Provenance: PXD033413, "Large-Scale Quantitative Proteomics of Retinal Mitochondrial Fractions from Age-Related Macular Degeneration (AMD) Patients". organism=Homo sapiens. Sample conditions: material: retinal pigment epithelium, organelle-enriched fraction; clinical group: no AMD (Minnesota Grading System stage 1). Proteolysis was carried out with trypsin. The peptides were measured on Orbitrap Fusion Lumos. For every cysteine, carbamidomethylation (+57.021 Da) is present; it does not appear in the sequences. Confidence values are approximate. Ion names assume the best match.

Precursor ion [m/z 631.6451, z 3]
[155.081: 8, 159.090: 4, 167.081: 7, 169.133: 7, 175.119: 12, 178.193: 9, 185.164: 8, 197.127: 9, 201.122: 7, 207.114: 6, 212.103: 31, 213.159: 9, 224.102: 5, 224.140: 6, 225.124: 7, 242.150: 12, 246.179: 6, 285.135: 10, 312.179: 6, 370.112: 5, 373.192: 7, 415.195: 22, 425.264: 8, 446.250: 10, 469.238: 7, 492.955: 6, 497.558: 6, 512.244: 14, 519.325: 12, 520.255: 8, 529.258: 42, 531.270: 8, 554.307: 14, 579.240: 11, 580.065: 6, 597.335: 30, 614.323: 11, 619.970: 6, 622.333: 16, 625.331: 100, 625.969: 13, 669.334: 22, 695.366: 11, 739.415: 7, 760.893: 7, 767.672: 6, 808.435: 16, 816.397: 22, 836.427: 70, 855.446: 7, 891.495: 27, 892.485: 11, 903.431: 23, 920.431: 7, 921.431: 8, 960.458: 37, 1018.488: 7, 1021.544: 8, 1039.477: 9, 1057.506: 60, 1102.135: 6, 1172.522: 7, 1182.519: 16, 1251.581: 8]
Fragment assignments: 175.119 (y1), 312.179 (y2), 425.264 (y3), 554.307 (y4), 669.334 (y5), 816.397 (y6), 903.431 (y7), 960.458 (y8), 1057.506 (y9), 529.258 (y9++), 415.195 (b3), 512.244 (b4), 625.331 (b5), 836.427 (b7), 520.255 (y9-H2O++), 1251.581 (y11-NH3), 597.335 (a5), 808.435 (a7), 625.969 (parent-NH3+++), 155.081 (int(PG)), 212.103 (int(PN))
Top candidate: REEPLPNPGSFDELHR, 99%
PTMs: none
Elemental formula: C82H125N25O27
Calculated mass: 1891.9177 Da
Error: -2.2 ppm
Intensity explained: 61%
Backbone bonds with an ion: 12 of 15
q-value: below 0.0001
Protein match: Mitochondrial import receptor subunit TOM40B (TOMM40L, Q969M1)
Organism: Homo sapiens